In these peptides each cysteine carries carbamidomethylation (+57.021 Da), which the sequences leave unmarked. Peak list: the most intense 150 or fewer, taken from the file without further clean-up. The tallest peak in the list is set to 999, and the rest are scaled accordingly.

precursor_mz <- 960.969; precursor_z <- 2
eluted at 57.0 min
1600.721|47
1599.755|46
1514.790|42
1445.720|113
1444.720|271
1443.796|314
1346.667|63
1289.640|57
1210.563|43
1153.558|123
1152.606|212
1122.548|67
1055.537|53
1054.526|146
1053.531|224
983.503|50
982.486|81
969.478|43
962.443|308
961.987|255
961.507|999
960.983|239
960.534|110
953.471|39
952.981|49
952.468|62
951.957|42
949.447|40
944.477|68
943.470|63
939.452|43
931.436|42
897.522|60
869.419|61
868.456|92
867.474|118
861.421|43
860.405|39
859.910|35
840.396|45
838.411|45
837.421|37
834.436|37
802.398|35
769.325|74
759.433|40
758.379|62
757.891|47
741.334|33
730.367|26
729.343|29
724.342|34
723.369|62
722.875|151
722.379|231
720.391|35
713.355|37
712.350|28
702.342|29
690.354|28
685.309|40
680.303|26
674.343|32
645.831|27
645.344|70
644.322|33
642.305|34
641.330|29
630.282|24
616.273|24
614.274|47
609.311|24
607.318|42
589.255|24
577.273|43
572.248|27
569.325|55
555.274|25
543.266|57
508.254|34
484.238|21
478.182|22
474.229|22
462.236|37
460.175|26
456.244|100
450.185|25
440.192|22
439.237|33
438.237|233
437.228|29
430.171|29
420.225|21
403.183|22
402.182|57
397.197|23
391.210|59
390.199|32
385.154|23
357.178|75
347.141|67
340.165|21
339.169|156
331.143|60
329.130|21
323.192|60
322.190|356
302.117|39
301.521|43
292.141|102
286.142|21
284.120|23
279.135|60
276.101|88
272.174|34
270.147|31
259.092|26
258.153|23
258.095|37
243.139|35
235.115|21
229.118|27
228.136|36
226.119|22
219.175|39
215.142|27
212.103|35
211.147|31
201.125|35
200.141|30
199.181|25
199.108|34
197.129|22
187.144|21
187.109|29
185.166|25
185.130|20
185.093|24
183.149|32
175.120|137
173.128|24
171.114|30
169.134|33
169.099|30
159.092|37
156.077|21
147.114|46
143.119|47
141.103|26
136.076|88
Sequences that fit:
#1 MGSMAPGHVADFLVADFR | 0.99
Mods: none
Elemental formula: C85H129N23O24S2
Calculated monoisotopic mass: 1919.9022 Da
Intensity explained: 29%
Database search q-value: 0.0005
From protein: Ketohexokinase (KHK, P50053)
Protein's organism: Homo sapiens
Neutral mass: 1919.923 Da
Residues whose order the peaks leave open: M1-S3, A15-D16
Fragment assignments: y1 175.120, y2 322.190, y4 508.254, y5 607.318, y6 720.391, y7 867.474, y8 982.486, y9 1053.531, y10 1152.606, y11 1289.640, y11^2 645.344, y12 1346.667, y13^2 722.379, y14 1514.790, y14^2 757.891, b3 276.101, b5 478.182, b8 769.325, b16 1599.755, y13-H2O^2 713.355, b3-H2O 258.095, b5-H2O 460.175, a5 450.185, parent-H2O^2 951.957, internal APG 226.119, internal VAD 286.142, internal PGH 292.141, internal GSMA 347.141, internal PGHV 391.210, internal PGHVAD 577.273, y2+i 323.192, y13^2+i 722.875, y9+i 1054.526, y9+2i 1055.537

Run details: This one is from Homo sapiens. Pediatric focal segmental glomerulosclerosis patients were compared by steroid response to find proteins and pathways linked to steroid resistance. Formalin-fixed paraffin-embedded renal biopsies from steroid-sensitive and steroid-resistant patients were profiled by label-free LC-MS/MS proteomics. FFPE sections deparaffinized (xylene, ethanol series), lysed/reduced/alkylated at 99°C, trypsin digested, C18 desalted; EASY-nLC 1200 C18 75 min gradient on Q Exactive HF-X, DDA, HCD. Conditions of this sample: material: kidney biopsy, formalin-fixed paraffin-embedded; clinical group: focal segmental glomerulosclerosis (children). Proteolysis: trypsin. Frag. method: HCD.